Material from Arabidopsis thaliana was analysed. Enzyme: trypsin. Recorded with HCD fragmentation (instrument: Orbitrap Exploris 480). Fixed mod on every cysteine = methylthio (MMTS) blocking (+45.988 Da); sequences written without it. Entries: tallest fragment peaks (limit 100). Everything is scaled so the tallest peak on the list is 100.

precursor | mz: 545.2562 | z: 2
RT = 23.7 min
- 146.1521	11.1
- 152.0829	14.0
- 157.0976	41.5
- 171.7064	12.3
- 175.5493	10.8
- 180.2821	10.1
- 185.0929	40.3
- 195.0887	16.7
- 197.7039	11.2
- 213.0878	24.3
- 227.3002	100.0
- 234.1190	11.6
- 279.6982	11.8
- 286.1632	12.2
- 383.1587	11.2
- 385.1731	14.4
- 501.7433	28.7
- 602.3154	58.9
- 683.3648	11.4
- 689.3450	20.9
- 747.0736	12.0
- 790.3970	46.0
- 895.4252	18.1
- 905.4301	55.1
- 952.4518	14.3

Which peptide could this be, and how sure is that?
  SPDTSPSAEAK: high

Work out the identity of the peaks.
157.0976 is a(2) | 185.0929 is b(2) | 213.0878 is internal PD | 383.1587 is b(4)-H2O | 385.1731 is internal PSAE | 501.7433 is y(10)²⁺ | 602.3154 is y(6) | 689.3450 is y(7) | 790.3970 is y(8) | 905.4301 is y(9)

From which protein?
Villin-3 (VLN3, O81645), residues 846 to 856; number of other genes with the same peptide: 4.